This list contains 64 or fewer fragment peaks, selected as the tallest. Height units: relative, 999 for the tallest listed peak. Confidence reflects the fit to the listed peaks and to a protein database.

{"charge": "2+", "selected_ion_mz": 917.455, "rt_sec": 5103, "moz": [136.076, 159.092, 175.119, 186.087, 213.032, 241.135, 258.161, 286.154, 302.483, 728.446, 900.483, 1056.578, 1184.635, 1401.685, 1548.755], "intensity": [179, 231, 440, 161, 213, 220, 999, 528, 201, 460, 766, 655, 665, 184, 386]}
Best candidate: WVFGC[Carbamidomethyl]GAGVGDGALALQR [probable, 90%]
Modifications: carbamidomethylation on C5 | Monoisotopic mass: 1832.8992 Da | Bond coverage: 7 of 17 | Neutral mass: 1832.895 Da | Order not shown by the fragments: W1-V2, G4-C5, G6-A7, G8-V9, G10-D11, G12-Q17
Annotation: {"159.09": "imm(W)", "175.12": "y1", "186.09": "int GAG", "258.16": "a2", "286.15": "b2", "728.45": "y7", "900.48": "y9", "1056.58": "y11", "1184.64": "y13", "1401.69": "y15", "1548.76": "y16"}

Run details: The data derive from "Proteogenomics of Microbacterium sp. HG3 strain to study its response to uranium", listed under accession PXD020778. The sample derives from Microbacterium sp. The sample: strain: HG3. Enzyme used for proteolysis: trypsin. Instrument = Q Exactive HF.